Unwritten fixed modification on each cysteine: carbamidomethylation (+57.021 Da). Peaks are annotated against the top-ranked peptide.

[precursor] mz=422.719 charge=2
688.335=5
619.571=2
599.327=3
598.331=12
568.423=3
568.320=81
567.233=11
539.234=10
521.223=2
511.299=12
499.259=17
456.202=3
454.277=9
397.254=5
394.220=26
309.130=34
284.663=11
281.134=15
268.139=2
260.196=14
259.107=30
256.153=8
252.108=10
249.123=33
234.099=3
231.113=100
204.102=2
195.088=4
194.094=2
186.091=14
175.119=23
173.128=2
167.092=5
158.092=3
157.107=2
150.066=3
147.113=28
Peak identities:
147.113  y1+ +K
260.196  y2+ +I
397.254  y3+ +H
454.277  y4+ +G
511.299  y5+ +G
256.153  y5++
568.320  y6+ +G
284.663  y6++
259.107  b2-H2O+
567.233  b6-H2O+
249.123  a2+
167.092  GH-CO internal
195.088  GH internal
252.108  GGH internal
309.130  GGGH internal
Best hit: EFGGGHIK (prob. 99%)
Formula: C38H57N11O11; Calculated mass: 843.4239 Da; Intensity explained: 54%; Backbone bonds with an ion: 6 of 7; Order not shown by the fragments: E1-F2

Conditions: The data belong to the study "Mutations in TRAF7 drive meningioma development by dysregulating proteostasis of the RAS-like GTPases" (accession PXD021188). Source organism: Homo sapiens. Recorded for this sample: material: primary meningeal cells; extract: tryptic digest, total proteome. The enzyme used for digestion was trypsin. The instrument was Q Exactive HF.